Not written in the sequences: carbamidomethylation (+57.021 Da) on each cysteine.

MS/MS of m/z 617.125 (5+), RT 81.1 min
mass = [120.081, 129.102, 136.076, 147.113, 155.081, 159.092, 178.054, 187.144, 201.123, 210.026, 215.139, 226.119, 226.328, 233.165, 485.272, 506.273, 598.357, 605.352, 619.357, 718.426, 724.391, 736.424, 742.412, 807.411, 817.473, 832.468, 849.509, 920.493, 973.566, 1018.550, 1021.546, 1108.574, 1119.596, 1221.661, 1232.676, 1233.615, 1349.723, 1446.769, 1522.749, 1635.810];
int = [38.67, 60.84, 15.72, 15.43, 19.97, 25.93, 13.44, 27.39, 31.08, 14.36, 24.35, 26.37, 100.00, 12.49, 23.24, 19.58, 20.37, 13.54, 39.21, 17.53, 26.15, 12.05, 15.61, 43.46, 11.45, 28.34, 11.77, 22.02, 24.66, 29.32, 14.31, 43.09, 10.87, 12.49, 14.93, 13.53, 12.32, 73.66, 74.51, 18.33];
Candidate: KVADALTNAASHLDDLPGALSTLSDLHAHK
Assignment confidence: very likely, 90%
Chemical formula: C133H217N39O45; Theoretical neutral mass: 3080.5891 Da; Share of listed intensity explained: 44%; Precursor neutral mass: 3080.589 Da
Labelled peaks: 129.102 (y_1-H2O+) | 147.113 (y_1+) | 226.119 (int PGA) | 485.272 (b_5+) | 598.357 (b_6+) | 605.352 (y_5+) | 807.411 (y_7+) | 920.493 (y_8+) | 1021.546 (y_9+) | 1108.574 (y_10+) | 1221.661 (y_11+) | 1233.615 (y_24-H2O++) | 1349.723 (y_13+) | 1446.769 (y_14+) | 1522.749 (b_15+)

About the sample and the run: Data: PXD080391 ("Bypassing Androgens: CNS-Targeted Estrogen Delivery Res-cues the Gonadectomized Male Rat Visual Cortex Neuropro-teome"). The sample under study is from Rattus norvegicus. Recorded for this sample: strain: Brown Norway; material: visual cortex. Protease used: trypsin. Instrument | Orbitrap Exploris 480.